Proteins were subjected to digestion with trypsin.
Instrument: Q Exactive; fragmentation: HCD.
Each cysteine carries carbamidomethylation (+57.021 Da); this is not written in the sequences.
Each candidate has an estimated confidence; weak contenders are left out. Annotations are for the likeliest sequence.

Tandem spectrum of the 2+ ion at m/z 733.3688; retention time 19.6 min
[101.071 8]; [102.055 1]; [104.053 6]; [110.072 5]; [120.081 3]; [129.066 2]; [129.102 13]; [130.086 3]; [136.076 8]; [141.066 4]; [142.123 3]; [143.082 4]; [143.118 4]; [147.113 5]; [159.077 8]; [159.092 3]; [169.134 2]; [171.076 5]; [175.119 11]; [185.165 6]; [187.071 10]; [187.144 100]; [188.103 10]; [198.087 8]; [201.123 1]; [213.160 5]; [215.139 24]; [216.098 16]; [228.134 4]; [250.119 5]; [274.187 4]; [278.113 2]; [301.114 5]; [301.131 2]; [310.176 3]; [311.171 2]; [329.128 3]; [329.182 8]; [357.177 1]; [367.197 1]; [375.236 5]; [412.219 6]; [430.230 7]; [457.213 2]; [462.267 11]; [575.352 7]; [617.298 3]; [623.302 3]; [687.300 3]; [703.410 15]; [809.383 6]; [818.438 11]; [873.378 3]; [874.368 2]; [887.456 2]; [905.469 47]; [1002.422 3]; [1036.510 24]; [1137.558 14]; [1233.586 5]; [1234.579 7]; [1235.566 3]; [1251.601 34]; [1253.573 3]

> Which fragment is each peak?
[(187.144, "a2"), (905.469, "y8"), (1251.601, "y11"), (215.139, "b2"), (1036.510, "y9"), (216.098, "internal-NT"), (703.410, "y6"), (1137.558, "y10"), (175.119, "y1"), (462.267, "y4"), (818.438, "y7"), (188.103, "internal-NT-CO"), (329.182, "b3"), (198.087, "internal-NT-H2O"), (101.071, "Imm-Q"), (1234.579, "y11-NH3"), (575.352, "y5"), (430.230, "b4"), (104.053, "Imm-M"), (412.219, "b4-H2O"), (1233.586, "y11-H2O"), (375.236, "y3"), (228.134, "internal-IN"), (274.187, "y2"), (873.378, "b8-H2O"), (617.298, "y11-H2O²⁺"), (887.456, "y8-H2O"), (311.171, "b3-H2O"), (874.368, "b8-NH3"), (357.177, "internal-DQL"), (201.123, "internal-LS")]

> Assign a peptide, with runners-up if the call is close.
TINTMSDQLSTVR
Certainty: 99%
Close rivals: none

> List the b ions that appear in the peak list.
b2, b3 and b4.

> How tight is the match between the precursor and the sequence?
Calculation gives m/z 733.3694, hence an error of -0.8 ppm.